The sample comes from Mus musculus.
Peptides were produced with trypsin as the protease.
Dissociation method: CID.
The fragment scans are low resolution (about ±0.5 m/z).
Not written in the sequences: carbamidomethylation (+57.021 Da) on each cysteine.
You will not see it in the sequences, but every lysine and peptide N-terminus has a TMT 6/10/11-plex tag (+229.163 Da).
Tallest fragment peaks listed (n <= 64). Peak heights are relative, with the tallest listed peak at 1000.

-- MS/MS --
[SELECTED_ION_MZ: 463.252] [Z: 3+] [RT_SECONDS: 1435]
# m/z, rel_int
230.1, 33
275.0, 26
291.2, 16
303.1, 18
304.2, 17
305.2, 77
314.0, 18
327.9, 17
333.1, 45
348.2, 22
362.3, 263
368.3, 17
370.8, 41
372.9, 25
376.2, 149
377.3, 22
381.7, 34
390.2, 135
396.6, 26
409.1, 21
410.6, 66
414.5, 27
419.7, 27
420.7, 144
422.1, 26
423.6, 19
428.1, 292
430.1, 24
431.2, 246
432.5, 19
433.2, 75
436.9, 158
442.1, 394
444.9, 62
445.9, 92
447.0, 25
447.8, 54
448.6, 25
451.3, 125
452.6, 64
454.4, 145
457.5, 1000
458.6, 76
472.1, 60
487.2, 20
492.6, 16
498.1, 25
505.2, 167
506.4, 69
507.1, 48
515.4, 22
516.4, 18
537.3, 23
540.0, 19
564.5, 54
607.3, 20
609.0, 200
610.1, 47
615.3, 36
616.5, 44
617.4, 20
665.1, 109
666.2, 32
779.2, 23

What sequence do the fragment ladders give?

Precursor at m/z 463.252 and 3+, hence neutral mass 1386.734 Da.

The y-ion series, read from the C-terminus, with a start of 19.018 (water plus a proton):
y1 376.2: +357.2 = K(+229.16)
y2 505.2: +129.0 = E
y3 665.1: +159.9 = C(+57.02)
y4 779.2: +114.1 = N
Between the last y ion and the whole peptide (MH+): 608.5 = a stretch of undetermined residues

b-ion ladder, read starting at the N-terminus, from a single proton (1.007):
b2 472.1: +471.1 = a gap, perhaps E + L/I, or N + Q, after taking off the terminal +229.16
b3 609.0: +136.9 = H

The steps fix [471.1]HNCEK, where a mass stands for residues that they leave open.

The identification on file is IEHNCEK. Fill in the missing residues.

(+229.16)-IE weighs 471.290, for the gap of 471.1.
The peptide's calculated mass is 1386.733 Da.

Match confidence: 0.95
Interpreted peaks: 457.5 -> prec-H2O+++, 442.1 -> b5++, 362.3 -> b4++, 609.0 -> b3+, 505.2 -> y2+, 376.2 -> y1+, 390.2 -> y4++, 665.1 -> y3+, 506.4 -> y2+ M+1, 472.1 -> b2+, 610.1 -> b3+ M+1, 666.2 -> y3+ M+1, 779.2 -> y4+, 377.3 -> y1+ M+1